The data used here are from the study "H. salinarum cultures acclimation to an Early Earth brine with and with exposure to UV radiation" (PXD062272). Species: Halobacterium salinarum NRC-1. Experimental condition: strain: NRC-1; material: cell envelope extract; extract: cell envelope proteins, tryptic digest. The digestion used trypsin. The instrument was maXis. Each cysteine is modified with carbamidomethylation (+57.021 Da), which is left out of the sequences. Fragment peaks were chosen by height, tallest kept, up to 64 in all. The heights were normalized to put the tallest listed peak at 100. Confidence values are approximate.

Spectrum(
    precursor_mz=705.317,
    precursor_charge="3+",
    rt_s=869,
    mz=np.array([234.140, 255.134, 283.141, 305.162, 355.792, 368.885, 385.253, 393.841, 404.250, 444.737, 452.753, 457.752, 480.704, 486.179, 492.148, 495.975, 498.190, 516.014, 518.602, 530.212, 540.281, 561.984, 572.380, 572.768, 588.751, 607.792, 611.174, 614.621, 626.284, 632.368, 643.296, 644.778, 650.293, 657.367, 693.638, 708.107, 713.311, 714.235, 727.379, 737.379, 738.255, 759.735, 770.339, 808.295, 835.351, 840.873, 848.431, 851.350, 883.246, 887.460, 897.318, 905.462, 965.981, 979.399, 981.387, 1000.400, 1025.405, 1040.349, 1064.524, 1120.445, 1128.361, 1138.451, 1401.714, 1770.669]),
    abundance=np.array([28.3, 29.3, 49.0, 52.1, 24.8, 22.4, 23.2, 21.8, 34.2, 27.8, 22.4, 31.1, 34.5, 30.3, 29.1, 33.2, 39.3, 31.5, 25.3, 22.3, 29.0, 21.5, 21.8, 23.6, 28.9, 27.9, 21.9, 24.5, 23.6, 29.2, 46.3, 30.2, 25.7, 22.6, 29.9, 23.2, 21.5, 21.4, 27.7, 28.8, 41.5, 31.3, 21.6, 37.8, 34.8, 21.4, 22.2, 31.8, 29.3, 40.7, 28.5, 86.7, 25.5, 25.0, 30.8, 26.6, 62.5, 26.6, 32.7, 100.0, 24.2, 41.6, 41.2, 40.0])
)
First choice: M[+15.9949]SETSADIEASAGDTVEAVSK, probability 90%
Calculated mass: 2112.9369 Da
Intensity explained: 21%
Backbone bonds with an ion: 7 of 20
Source protein: Sensory rhodopsin I transducer (htr1, P0DMI3)
Location: 218-238
Species: Halobacterium salinarum
Precursor neutral mass: 2112.929 Da
Residues whose order the peaks leave open: M1-D7, E9-S11, D14-T15, V16-E17, A18-K21
Assigned peaks:
b11-18: 1120.445
y9: 905.462
b11: 1138.451
b7: 738.255
y9-18: 887.460
y4: 404.250
b8: 851.350
y6: 632.368
y8: 848.431